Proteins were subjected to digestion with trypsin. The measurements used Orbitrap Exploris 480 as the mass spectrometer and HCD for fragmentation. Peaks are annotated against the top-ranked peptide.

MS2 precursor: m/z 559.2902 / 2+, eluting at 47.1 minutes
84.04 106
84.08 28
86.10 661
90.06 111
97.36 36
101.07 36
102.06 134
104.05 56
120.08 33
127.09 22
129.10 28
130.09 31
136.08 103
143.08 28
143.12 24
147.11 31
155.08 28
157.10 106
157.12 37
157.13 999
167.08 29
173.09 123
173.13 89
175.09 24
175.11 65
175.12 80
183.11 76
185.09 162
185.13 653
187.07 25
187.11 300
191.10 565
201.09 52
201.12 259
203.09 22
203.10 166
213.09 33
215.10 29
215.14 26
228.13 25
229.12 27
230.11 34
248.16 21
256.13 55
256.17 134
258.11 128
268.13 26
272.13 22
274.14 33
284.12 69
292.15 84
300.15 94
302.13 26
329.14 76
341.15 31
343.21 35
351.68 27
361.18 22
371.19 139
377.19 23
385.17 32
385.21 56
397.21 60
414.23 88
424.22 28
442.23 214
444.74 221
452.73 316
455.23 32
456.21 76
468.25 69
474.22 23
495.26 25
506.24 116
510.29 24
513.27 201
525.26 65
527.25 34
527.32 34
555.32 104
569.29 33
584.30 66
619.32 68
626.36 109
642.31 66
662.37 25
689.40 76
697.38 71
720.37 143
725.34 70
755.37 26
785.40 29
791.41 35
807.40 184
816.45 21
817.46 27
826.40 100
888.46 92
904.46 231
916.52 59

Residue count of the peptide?
Residue count: 12.

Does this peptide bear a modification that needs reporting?
None.

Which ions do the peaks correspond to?
y1 +A 90.06
y2 +T 191.10
y3 +T 292.15
b2 +AL 185.13
b3 +A 256.17
b5 +GE 442.23
b6 +L 555.32
b7 +A 626.36
b8 +A 697.38
y2-H2O 173.09
y3-H2O 274.14
y5-H2O 474.22
b5-H2O 424.22
a2 157.13
a5 414.23
a6 527.32
int(AGE) 258.11
int(AAE) 272.13
int(AET-H2O) 284.12
int(GEL) 300.15
int(AET) 302.13
int(LAGE) 371.19
int(ELAA) 385.21
Imm-E-H2O 84.04
Imm-L/I 86.10
Imm-E 102.06

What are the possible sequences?
ALAGELAAETTA [99%]

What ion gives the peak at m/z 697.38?
m/z 697.38 represents b8, namely the first 8 residues (ALAGELAA), charge 1+.

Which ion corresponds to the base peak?
m/z 157.13 is due to a2, that is, the first 2 residues (AL), charge 1+, minus CO.